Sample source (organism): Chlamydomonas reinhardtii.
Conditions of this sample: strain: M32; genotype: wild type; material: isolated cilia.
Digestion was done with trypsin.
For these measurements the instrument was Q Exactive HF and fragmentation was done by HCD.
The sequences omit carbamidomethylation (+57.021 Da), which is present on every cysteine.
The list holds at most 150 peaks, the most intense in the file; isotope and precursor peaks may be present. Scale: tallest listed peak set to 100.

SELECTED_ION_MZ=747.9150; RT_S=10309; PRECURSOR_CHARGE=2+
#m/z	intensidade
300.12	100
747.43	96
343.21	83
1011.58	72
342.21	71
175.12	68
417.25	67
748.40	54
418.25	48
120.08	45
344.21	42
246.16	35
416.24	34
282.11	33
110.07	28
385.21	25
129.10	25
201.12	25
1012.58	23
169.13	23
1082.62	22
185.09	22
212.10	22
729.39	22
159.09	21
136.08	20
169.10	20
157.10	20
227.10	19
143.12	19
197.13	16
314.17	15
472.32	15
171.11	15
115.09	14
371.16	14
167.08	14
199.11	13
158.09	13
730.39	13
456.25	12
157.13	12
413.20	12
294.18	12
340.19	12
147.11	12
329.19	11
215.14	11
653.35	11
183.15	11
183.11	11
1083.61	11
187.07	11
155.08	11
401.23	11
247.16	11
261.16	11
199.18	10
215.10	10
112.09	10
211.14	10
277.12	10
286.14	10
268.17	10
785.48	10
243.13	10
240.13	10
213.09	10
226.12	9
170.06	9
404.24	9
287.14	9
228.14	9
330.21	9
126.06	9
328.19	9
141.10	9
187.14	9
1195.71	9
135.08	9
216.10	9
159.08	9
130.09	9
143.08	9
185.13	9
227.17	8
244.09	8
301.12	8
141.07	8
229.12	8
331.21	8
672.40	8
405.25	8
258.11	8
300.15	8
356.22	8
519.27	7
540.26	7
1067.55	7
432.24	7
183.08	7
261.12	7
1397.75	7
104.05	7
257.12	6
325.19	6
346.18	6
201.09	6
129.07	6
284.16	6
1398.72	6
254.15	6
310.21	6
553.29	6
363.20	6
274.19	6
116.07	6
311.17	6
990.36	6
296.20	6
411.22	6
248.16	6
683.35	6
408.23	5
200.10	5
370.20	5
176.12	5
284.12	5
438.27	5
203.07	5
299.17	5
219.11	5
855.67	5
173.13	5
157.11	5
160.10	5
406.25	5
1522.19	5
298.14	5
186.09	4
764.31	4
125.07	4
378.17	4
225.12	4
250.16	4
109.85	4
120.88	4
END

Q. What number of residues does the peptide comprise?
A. Number of residues: 14.

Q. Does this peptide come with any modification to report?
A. None to report.

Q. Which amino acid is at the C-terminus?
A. The residue is arginine (R).

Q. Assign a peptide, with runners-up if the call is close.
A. PSDIAPELAELIAR
Match confidence: 99%
Alternative assignments: none in contention

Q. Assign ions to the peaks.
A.
- Imm-R-NH3, 112.09
- a2, 157.10
- y1-H2O, 157.11
- y1-NH3, 158.09
- b2-H2O, 167.08
- y1, 175.12
- y1+i, 176.12
- b2, 185.09
- y2, 246.16
- y2+i, 247.16
- b3-H2O, 282.11
- int APE, 298.14
- b3, 300.12
- int DIA, 300.15
- b3+i, 301.12
- int ELA, 314.17
- int PEL, 340.19
- a4, 385.21
- int IAPE, 411.22
- b4, 413.20
- y4, 472.32
- int PELAE, 540.26
- int PELAEL, 653.35
- y6, 672.40
- y7, 785.48
- y9, 1011.58
- y9+i, 1012.58
- y10, 1082.62
- y11, 1195.71
- y13, 1397.75

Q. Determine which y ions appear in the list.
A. y1, y2, y4, y6, y7, y9, y10, y11 and y13.

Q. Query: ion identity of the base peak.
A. That peak, m/z 300.12, is b3: the first 3 residues (PSD), charge 1+.